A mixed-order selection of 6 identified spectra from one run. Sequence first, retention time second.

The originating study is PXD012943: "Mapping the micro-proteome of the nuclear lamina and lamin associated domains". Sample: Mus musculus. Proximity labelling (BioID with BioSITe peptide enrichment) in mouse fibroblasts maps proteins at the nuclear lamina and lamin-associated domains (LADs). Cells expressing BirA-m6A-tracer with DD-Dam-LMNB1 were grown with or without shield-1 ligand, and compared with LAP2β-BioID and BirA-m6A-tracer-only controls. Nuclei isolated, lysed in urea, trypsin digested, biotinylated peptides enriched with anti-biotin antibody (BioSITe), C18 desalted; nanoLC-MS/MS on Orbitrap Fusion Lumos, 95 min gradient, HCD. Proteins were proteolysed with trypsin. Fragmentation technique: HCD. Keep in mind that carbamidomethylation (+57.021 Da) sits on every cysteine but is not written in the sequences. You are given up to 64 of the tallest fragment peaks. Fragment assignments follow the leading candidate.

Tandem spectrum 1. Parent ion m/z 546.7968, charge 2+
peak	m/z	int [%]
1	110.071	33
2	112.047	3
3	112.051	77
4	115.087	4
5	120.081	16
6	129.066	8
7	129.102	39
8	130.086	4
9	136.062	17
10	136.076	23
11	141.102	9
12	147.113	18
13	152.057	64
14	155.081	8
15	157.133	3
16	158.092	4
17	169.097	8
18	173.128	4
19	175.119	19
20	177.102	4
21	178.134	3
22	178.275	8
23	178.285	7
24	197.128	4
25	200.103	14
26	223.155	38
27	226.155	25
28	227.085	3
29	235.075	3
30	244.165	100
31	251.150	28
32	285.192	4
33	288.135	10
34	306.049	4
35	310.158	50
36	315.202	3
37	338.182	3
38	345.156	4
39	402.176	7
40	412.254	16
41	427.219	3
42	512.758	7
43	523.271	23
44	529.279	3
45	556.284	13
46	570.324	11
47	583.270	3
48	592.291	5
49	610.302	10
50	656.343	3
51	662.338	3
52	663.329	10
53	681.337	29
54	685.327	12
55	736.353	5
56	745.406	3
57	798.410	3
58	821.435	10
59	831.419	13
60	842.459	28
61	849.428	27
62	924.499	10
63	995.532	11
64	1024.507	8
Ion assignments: 147.113: y1; 244.165: y2; 315.202: y3; 412.254: y4; 570.324: y6; 924.499: y7; 995.532: y8; 169.097: b2; 523.271: b3; 610.302: b4; 681.337: b5; 849.428: b7; 129.102: y1-H2O; 130.086: y1-NH3; 226.155: y2-H2O; 592.291: b4-H2O; 663.329: b5-H2O; 831.419: b7-H2O; 141.102: a2; 821.435: a7
Call: PAK[Biotin]SAPAPK, probability 90%
RT (min): 45.8

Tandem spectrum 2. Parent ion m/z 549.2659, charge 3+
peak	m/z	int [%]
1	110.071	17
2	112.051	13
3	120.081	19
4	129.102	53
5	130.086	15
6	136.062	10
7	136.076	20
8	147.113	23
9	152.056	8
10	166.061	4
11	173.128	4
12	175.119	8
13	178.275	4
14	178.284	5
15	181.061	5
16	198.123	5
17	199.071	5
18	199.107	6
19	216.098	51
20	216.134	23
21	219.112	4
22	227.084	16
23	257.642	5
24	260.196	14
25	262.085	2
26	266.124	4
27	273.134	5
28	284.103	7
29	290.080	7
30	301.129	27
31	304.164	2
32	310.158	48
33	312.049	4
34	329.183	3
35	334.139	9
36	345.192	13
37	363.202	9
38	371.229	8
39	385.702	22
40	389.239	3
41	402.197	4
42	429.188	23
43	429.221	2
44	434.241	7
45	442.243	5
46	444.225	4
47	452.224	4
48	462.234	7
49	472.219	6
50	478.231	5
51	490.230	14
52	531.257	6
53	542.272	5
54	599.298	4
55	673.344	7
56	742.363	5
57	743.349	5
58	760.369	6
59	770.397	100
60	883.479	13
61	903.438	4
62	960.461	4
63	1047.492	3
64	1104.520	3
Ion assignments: 147.113: y1; 260.196: y2; 389.239: y3; 903.438: y5; 452.224: y5++; 960.461: y6; 1047.492: y7; 1104.520: y8; 301.129: b2; 429.188: b3; 542.272: b4; 599.298: b5; 743.349: b7; 129.102: y1-H2O; 130.086: y1-NH3; 371.229: y3-H2O; 531.257: y4-H2O; 472.219: y6-NH3++; 273.134: a2; 110.071: immonium H; 136.076: immonium Y
Call: YHQIGSGK[Biotin]CEIK, probability 90%
RT (min): 53.8

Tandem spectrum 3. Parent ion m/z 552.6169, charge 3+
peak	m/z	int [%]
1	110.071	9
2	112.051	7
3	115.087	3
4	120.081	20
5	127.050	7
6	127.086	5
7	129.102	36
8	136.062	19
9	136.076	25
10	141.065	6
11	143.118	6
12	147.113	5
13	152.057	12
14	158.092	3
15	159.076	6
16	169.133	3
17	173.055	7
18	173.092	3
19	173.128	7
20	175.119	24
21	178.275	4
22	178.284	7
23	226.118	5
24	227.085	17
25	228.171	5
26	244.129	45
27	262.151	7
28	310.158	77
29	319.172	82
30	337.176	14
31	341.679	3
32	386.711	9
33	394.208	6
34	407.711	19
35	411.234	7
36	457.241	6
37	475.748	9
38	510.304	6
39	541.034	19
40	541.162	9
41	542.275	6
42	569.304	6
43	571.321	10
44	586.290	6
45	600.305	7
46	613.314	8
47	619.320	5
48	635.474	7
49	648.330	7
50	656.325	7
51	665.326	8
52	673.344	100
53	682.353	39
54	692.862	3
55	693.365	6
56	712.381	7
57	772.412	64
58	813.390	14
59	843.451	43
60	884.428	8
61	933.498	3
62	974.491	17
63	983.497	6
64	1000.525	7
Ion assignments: 175.119: y1; 262.151: y2; 319.172: y3; 673.344: y4; 337.176: y4++; 772.412: y5; 386.711: y5++; 843.451: y6; 974.491: y7; 600.305: y9++; 692.862: y11++; 173.055: b2; 457.241: b5; 682.353: b7; 341.679: b7++; 813.390: b8; 884.428: b9; 983.497: b10; 158.092: y1-NH3; 665.326: b7-NH3; 244.129: a3; 226.118: int PQ; 228.171: int VK; 411.234: int KGPQ; 656.325: int MAVK[Biotin]
Call: GDVKGPQMAVK[Biotin]GSR, probability 90%
RT (min): 55.0

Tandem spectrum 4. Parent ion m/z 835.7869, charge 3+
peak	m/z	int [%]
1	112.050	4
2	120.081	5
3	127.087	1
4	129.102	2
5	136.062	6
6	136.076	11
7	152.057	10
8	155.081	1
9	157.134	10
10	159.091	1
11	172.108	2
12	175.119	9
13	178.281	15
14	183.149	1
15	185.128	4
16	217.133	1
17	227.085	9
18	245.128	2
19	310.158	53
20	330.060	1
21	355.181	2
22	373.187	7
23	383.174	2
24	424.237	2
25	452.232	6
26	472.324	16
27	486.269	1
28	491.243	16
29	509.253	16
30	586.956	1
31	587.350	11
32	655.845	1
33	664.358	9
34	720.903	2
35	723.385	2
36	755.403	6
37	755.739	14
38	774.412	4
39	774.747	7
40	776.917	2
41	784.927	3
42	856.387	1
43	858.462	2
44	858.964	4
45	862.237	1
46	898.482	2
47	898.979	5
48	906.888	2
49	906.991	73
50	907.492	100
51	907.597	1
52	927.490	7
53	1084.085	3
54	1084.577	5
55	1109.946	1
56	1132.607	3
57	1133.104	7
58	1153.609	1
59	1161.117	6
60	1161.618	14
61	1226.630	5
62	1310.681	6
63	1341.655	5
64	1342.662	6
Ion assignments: 175.119: y1; 472.324: y4; 587.350: y5; 927.490: y8; 664.358: y11++; 720.903: y12++; 784.927: y13++; 858.462: y14++; 906.991: y15++; 1084.085: y16++; 1132.607: y17++; 755.403: y17+++; 1161.117: y18++; 774.412: y18+++; 185.128: b2; 1310.681: y11-NH3; 655.845: y11-NH3++; 898.482: y15-NH3++; 1161.618: b9-NH3; 157.134: a2; 373.187: int PFQ; 486.269: int PFQL; 509.253: int GPK[Biotin]; 120.081: immonium F; 755.739: y17+++ isotope; 774.747: y18+++ isotope; 907.492: y15++ isotope; 1133.104: y17++ isotope
Call: ALGPK[Biotin]PFQLPFRPQDDLLAR, probability 90%
RT (min): 101.6

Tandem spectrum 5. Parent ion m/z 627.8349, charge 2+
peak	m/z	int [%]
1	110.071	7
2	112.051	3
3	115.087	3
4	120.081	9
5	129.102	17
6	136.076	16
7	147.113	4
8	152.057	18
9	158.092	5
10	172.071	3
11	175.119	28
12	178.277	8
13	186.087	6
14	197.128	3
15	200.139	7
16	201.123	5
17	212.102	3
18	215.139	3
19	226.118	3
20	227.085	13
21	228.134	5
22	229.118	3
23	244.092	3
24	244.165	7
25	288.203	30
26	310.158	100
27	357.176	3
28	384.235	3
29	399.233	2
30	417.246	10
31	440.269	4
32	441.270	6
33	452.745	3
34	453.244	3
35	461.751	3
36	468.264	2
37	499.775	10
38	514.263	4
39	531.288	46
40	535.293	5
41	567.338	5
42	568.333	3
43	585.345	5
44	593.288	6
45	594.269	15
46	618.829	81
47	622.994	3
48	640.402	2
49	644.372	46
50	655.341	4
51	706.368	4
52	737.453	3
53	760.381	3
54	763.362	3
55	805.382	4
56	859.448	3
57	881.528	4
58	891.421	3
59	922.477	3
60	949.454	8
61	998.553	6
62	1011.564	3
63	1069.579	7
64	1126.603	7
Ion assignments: 175.119: y1; 288.203: y2; 417.246: y3; 531.288: y4; 644.372: y5; 998.553: y6; 499.775: y6++; 1069.579: y7; 535.293: y7++; 1126.603: y8; 186.087: b2; 399.233: y3-H2O; 514.263: y4-NH3; 593.288: b4-H2O; 594.269: b4-NH3; 706.368: b5-H2O; 949.454: b7-H2O; 158.092: a2; 618.829: p-H2O++; 200.139: int IN-CO; 228.134: int IN; 244.092: int NE; 357.176: int INE; 440.269: int K[Biotin]I-CO; 468.264: int K[Biotin]I
Call: QGAK[Biotin]INEIR, probability 90%
RT (min): 60.6

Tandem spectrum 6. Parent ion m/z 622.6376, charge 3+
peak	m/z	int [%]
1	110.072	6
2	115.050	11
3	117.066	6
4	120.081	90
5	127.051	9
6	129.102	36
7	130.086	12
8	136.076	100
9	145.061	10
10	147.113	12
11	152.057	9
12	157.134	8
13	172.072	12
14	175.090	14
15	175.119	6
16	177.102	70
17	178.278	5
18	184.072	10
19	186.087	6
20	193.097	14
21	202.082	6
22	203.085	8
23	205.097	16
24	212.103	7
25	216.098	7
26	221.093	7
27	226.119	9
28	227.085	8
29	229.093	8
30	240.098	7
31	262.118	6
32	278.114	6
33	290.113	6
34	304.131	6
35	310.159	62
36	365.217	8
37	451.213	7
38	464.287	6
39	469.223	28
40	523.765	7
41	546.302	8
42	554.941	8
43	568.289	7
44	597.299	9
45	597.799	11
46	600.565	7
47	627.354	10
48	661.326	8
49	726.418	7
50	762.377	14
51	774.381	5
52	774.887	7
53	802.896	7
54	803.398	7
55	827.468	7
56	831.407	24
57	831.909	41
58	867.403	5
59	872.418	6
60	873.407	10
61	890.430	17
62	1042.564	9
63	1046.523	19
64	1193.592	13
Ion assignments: 147.113: y1; 546.302: y4; 661.326: y5; 762.377: y6; 890.430: y7; 1046.523: y9; 523.765: y9++; 1193.592: y10; 597.299: y10++; 774.381: y11++; 831.407: y13++; 205.097: b2; 262.118: b3; 129.102: y1-H2O; 130.086: y1-NH3; 872.418: y7-H2O; 873.407: y7-NH3; 177.102: a2; 469.223: int GGK[Biotin]; 120.081: immonium F; 597.799: y10++ isotope; 774.887: y11++ isotope; 831.909: y13++ isotope
Call: GFGGK[Biotin]FGVQTDRQDK, probability 90%
RT (min): 67.2